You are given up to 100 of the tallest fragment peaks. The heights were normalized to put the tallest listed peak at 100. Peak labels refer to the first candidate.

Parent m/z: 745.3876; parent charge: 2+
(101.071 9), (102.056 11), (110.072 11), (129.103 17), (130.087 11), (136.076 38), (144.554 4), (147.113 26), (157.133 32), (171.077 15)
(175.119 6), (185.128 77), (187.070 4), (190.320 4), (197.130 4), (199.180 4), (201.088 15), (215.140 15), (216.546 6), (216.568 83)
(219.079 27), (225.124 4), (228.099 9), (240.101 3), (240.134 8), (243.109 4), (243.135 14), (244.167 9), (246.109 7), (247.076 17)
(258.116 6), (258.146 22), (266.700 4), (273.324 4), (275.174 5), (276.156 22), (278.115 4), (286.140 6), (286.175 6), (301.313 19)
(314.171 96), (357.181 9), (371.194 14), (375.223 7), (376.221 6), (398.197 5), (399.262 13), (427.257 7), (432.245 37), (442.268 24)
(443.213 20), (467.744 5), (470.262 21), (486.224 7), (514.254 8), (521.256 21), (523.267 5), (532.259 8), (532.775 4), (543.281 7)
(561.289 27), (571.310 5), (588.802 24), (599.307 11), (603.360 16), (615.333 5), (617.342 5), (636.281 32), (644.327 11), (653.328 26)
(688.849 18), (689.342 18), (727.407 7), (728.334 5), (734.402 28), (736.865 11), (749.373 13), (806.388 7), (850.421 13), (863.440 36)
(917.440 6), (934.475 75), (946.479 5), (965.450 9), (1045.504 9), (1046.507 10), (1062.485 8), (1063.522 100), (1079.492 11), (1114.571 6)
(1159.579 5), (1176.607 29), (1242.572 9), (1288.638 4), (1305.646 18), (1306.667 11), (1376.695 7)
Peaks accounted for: 147.113 (y1); 275.174 (y2); 376.221 (y3); 603.360 (y5); 734.402 (y6); 863.440 (y7); 934.475 (y8); 467.744 (y8++); 1063.522 (y9); 532.259 (y9++); 1176.607 (y10); 588.802 (y10++); 1305.646 (y11); 653.328 (y11++); 1376.695 (y12); 688.849 (y12++); 185.128 (b2); 314.171 (b3); 427.257 (b4); 1114.571 (b10); 129.103 (y1-H2O); 130.087 (y1-NH3); 258.146 (y2-NH3); 917.440 (y8-NH3); 1045.504 (y9-H2O); 1046.507 (y9-NH3); 523.267 (y9-H2O++); 1159.579 (y10-NH3); 1288.638 (y11-NH3); 644.327 (y11-H2O++); 599.307 (b11-H2O++); 157.133 (a2); 286.175 (a3); 399.262 (a4); 736.865 (p-NH3++); 201.088 (int(AE)); 215.140 (int(EI-CO)); 225.124 (int(EI-H2O)); 243.135 (int(EI)); 443.213 (int(AEIE)); 101.071 (imm. Q); 102.056 (imm. E)
Best match: IAEIEAEMARTQK, almost certain
PTMs: none | Calculated monoisotopic mass: 1488.7606 Da | Precursor mass error: +0.0 ppm | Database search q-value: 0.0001 | Source protein: Developmentally-regulated GTP-binding protein 1 (Drg1, P32233) | Position in protein: 8-20 | Species: Mus musculus | Observed mass: 1488.761 Da | Order not shown by the fragments: A9-R10

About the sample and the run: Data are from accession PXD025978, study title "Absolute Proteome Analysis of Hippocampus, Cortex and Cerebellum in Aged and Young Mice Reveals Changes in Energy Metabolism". The sample analysed here came from Mus musculus. Sample conditions: strain: C57BL/10J; extract: SDS lysate, MED FASP LysC and trypsin digest. Digestion of the proteins employed trypsin. Spectra from Q Exactive HF, fragmentation method HCD.